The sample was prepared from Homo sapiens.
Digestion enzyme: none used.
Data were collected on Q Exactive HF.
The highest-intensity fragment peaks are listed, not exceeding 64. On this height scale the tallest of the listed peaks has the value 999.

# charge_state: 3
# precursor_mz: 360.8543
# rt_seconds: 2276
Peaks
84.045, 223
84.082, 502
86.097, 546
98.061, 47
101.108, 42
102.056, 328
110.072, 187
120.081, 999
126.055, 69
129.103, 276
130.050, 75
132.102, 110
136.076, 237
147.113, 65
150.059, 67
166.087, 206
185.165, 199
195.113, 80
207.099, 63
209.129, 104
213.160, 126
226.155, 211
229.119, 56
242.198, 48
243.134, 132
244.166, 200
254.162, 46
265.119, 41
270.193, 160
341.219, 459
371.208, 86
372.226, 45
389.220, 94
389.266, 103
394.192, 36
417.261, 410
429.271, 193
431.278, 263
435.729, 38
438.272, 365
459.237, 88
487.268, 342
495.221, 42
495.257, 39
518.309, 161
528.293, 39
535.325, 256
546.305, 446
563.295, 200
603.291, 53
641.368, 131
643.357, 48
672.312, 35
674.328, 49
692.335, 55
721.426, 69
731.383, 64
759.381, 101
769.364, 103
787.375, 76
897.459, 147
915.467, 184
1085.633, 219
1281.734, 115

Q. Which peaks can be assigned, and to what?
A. 166.087: y1, 563.295: y5, 692.335: y6, 226.155: b2, 389.220: b3, 195.113: b3^2, 731.383: b6, 915.467: b8, 674.328: y6-18, 209.129: b2-17, 371.208: b3-18, 897.459: b8-18, 101.108: a1, 603.291: int(PYEGR), 84.045: E-18 immonium, 84.082: K-17 immonium, 102.056: E immonium, 120.081: F immonium, 136.076: Y immonium

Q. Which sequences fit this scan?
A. KPYEGRPSF
Chance of being right: 99%
Probable co-eluting peptide: RIFEPPPPK, 3+, precursor 360.88. Ions: 147.113: y1, 244.166: y2, 270.193: b2, 341.219: y3, 417.261: b3, 438.272: y4, 535.325: y5, 546.305: b4, 643.357: b5